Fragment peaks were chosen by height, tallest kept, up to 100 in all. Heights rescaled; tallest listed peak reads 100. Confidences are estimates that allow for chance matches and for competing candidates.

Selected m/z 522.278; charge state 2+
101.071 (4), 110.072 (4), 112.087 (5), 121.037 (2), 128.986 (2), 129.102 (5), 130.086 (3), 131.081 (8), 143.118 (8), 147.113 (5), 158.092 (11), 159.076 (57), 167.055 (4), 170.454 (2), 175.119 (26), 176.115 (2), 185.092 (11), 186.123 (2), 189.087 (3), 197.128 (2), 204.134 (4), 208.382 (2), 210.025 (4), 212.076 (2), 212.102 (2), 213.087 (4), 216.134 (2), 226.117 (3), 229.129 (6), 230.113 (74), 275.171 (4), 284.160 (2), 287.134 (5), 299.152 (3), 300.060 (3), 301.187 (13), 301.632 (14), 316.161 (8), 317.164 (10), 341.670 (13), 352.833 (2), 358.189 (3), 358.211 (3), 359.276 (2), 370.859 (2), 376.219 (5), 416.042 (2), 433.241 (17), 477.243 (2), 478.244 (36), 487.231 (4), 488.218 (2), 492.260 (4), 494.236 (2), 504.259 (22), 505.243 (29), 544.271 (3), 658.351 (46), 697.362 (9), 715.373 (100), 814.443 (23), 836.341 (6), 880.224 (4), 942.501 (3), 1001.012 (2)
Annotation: {"y8": 715.373, "b3": 230.113, "b2": 159.076, "y7": 658.351, "y9": 814.443, "y5": 433.241, "y8-H2O": 697.362, "a2": 131.081, "y1": 147.113, "y4": 376.219, "y1-H2O": 129.102, "internal-QGT": 287.134, "y2": 204.134, "immonium Q": 101.071, "y3": 275.171, "y1-NH3": 130.086, "y8^2+": 358.189, "y11": 942.501, "internal-PQ": 226.117, "y4-H2O": 358.211, "y6-NH3": 544.271, "y2-H2O": 186.123, "b3-H2O": 212.102}
Match: TGAVGPQGTAGK
Probability correct: 99%
Other contenders: none in contention
Molecular formula: C43H74N14O16; Calculated mass: 1042.5407 Da; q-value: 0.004; Observed mass: 1042.541 Da; Residues the ladder does not order: P6-Q7

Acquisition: Source species: Xenopus laevis. Sample details: material: calvaria bone (frontoparietal); time: stage NF60 (metamorphic tadpole). Protein digestion was performed with trypsin. Instrument | Q Exactive HF-X. Fragment peaks have been charge-reduced to 1+ wherever their charge could be determined.